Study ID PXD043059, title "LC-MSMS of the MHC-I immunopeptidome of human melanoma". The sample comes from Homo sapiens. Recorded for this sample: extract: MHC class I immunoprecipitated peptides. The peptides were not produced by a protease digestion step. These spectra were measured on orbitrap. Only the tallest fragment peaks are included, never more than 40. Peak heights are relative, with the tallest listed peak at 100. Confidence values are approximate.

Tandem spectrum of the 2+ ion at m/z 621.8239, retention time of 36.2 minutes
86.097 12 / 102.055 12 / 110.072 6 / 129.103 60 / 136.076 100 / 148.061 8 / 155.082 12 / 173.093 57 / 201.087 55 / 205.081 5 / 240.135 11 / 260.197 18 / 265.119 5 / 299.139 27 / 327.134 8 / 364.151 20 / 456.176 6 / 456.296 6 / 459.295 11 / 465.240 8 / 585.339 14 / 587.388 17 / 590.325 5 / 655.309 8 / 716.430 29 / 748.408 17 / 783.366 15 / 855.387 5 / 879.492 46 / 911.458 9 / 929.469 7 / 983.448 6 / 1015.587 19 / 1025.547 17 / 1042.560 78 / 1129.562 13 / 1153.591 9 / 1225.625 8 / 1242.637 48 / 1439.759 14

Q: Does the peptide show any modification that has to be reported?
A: No modifications to list.

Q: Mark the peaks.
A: 260.197 y2; 459.295 y4; 587.388 y5; 716.430 y6; 879.492 y7; 1042.560 y8; 201.087 b2; 364.151 b3; 855.387 b7; 983.448 b8; 1153.591 y9-H2O; 173.093 a2; 1242.637 precursor; 299.139 int(YY-CO); 327.134 int(YY); 456.176 int(EYY); 456.296 int(KAQK); 86.097 imm. L/I; 102.055 imm. E; 136.076 imm. Y

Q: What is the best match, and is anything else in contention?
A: AEYYEKAQKI
How sure: confident, 99%